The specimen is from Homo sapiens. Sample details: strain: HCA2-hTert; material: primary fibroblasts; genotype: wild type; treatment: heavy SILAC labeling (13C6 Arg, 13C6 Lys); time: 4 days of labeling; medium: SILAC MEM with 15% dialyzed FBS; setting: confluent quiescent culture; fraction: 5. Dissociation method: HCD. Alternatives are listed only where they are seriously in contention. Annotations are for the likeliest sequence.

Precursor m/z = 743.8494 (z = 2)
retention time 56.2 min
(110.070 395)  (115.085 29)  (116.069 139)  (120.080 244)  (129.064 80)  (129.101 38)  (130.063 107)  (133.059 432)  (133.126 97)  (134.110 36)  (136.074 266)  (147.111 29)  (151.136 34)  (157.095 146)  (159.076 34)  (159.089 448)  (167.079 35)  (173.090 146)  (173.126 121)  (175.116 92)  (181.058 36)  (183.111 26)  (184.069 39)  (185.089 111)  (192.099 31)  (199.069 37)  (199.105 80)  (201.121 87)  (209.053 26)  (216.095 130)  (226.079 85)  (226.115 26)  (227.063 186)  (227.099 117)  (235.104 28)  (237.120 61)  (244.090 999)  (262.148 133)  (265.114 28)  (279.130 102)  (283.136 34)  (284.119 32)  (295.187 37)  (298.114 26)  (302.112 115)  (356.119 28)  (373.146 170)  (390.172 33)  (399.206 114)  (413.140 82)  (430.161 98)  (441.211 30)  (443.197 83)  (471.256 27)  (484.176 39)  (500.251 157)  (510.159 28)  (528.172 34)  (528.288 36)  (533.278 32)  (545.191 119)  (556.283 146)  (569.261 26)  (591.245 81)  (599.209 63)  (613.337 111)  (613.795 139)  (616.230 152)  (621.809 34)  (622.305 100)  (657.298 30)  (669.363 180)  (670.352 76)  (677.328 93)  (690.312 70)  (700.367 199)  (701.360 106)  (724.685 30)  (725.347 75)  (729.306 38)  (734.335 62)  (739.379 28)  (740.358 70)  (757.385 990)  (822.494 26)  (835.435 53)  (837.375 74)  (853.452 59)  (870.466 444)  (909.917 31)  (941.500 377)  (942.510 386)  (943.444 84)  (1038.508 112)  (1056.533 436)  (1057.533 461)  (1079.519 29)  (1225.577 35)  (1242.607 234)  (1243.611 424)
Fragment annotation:
y1+ +R: 175.116
y2+ +S: 262.148
y3+ +H: 399.206
y4+ +T: 500.251
y5+ +L: 613.337
y6+ +S: 700.367
y7+ +G: 757.385
y8+ +L: 870.466
y9+ +A: 941.500
y9++: 471.256
y10+ +D: 1056.533
y11+ +W: 1242.607
y11++: 621.809
b2+ +DQ: 244.090
b3+ +W: 430.161
b4+ +D: 545.191
b5+ +A: 616.230
b6+ +L: 729.306
y7-H2O+: 739.379
y7-NH3+: 740.358
y8-NH3+: 853.452
y10-H2O+: 1038.508
y11-NH3+: 1225.577
y12-NH3++: 677.328
b2-H2O+: 226.079
b2-NH3+: 227.063
b3-NH3+: 413.140
b4-NH3+: 528.172
b5-NH3+: 599.209
a2+: 216.095
prec-H2O++: 734.335
int SL-CO: 173.126
int SL-H2O: 183.111
int SL: 201.121
int WD: 302.112
int WDA: 373.146
H immonium: 110.070
W immonium: 159.089
y11++ 13C: 622.305
y9+ 13C: 942.510
y10+ 13C: 1057.533
y11+ 13C: 1243.611
Best match: DQWDALGSLTHSR at M+1 90%
Molecular formula: C63H96N20O22
Calculated mass: 1484.7008 Da
Explained intensity: 66%
Measured neutral mass: 1485.684 Da (M+1 peak)